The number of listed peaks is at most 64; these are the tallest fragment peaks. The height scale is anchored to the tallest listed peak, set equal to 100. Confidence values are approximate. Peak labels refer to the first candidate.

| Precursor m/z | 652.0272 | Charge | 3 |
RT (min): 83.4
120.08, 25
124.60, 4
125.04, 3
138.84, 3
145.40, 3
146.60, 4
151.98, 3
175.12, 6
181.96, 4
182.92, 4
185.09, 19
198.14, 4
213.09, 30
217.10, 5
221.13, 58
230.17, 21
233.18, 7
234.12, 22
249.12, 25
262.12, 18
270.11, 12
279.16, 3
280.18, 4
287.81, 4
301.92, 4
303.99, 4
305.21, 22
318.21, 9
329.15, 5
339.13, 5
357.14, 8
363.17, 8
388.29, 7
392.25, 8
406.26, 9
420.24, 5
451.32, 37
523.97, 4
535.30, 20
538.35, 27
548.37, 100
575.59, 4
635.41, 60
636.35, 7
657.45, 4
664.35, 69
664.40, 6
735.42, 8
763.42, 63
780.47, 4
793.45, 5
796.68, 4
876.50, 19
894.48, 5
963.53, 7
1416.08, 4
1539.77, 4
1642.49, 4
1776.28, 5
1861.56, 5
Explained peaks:
451.32	y1
538.35	y2
635.41	y3
318.21	y3++
894.48	y6
406.26	b1
535.30	b2
664.35	b3
763.42	b4
876.50	b5
963.53	b6
636.35	a3
735.42	a4
270.11	internal PDG
329.15	internal GSPS
357.14	internal SPDG
305.21	intact tag
Candidate: [TMTpro]-TEEVLSPDGSPSK[TMTpro]
Confidence: firm, 99%
PTMs: a TMTpro tag on the N-terminus and a TMTpro tag on K13 | Formula: C72[13C]14H142N16[15N]4O30 | Calculated mass: 1953.0552 Da | Error: +2.3 ppm | Source protein: Gamma-adducin (Add3, Q62847) | Protein positions: 667-679 | Measured neutral mass: 1953.060 Da | Stretches of unproven order: D8-S10

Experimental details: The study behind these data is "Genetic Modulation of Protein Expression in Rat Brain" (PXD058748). Sample source (organism): Rattus norvegicus. Experimental condition: material: whole brain. The sample was digested using trypsin. MS instrument: Orbitrap Fusion | fragmentation: HCD.